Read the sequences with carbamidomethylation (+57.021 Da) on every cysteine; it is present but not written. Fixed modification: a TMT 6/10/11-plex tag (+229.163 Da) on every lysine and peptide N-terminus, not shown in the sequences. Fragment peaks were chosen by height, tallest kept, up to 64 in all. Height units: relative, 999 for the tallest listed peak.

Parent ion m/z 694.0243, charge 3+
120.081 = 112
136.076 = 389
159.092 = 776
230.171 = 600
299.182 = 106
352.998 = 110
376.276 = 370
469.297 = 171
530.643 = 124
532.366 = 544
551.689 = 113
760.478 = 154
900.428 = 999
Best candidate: PAAGGSDDWAYDLGVK (very likely)
Share of listed intensity explained: 88% | From protein: Carboxypeptidase B (cpb1, F1QJN9) | Species: Danio rerio | Measured neutral mass: 2079.051 Da | Termini: one end was not made by the enzyme | Order not fixed by the main ion series: P1-A3, G4-D8, W9-Y11, D12-L13, G14-V15
Identified fragments: immonium Y = 136.076, immonium W = 159.092, intact tag = 230.171, y1 = 376.276, b3 = 469.297, y3 = 532.366, y5 = 760.478, b8 = 900.428

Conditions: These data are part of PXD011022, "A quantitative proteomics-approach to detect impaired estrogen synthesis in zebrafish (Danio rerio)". Sample from Danio rerio. Experimental condition: material: liver; time: 21 days exposure. The protein sample was treated with trypsin for digestion. Measurements were performed with Q Exactive as the instrument.